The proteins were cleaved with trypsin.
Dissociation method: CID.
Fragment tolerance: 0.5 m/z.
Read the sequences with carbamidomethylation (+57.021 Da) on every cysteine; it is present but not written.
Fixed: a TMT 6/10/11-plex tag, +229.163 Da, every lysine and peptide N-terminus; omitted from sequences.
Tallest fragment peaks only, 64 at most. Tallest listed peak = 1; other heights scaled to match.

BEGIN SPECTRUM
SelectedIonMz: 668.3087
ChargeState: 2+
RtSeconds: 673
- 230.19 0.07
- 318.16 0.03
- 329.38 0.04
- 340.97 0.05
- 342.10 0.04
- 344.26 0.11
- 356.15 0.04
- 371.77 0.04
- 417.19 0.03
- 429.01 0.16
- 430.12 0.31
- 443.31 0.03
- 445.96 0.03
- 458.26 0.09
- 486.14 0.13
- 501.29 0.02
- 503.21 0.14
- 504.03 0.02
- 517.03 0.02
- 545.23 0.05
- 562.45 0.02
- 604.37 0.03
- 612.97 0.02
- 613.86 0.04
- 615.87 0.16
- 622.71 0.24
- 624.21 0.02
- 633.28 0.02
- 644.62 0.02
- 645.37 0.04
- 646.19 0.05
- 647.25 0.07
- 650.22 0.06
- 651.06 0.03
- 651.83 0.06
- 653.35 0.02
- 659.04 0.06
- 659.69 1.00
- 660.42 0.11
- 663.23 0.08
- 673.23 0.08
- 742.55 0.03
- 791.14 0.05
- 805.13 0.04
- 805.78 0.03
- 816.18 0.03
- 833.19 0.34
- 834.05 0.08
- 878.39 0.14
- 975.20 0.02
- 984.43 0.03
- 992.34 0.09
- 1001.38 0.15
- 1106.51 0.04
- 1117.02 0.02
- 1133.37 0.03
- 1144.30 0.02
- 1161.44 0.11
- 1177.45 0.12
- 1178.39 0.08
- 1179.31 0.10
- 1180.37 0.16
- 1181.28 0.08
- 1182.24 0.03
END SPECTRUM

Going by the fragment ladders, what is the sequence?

Precursor neutral mass is 1334.603 Da (m/z 668.3087, charge state 2+).

y ladder, read from the C-terminal end, beginning with water plus a proton (19.018):
y(n) 503.21: +484.19 = residues left unassigned
y(n) 663.23: +160.02 = C(+57.02)
y(n) 878.39: +215.16 = a mass that would fit N + T, or Q + S
y(n) 992.34: +113.95 = N
Gap between the last y ion and the whole peptide (MH+): 343.27 = N with the terminal +229.16

From a start of one proton (1.007), the b ions read from the N-terminal end:
b1 344.26: +343.25 = N with the terminal +229.16
b2 458.26: +114.00 = N
b3 545.23: +86.97 = S
b4 673.23: +128.00 = Q
b5 833.19: +159.96 = C(+57.02)
b7 1001.38: +168.19 = a mass that would fit A + P
b8 1161.44: +160.06 = C(+57.02)
Remainder from the last b ion to MH+ minus water: 156.16 = R

What the steps support is NNSQC{168.19}CR; they leave the rest open.

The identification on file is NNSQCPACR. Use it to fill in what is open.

PA accounts for the 168.19 gap (calc. 168.090).
Its calculated mass is 1334.602 Da, and the precursor gives 1334.603.

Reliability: 99%
Matched peaks: 318.16 is y2-NH3; 344.26 is b1; 430.12 is a2; 458.26 is b2; 486.14 is y4-NH3; 503.21 is y4; 504.03 is y4 13C; 545.23 is b3; 646.19 is y5-NH3; 659.69 is precursor-H2O++; 663.23 is y5; 673.23 is b4; 833.19 is b5; 834.05 is b5 13C; 878.39 is y7; 984.43 is b7-NH3; 992.34 is y8; 1001.38 is b7; 1161.44 is b8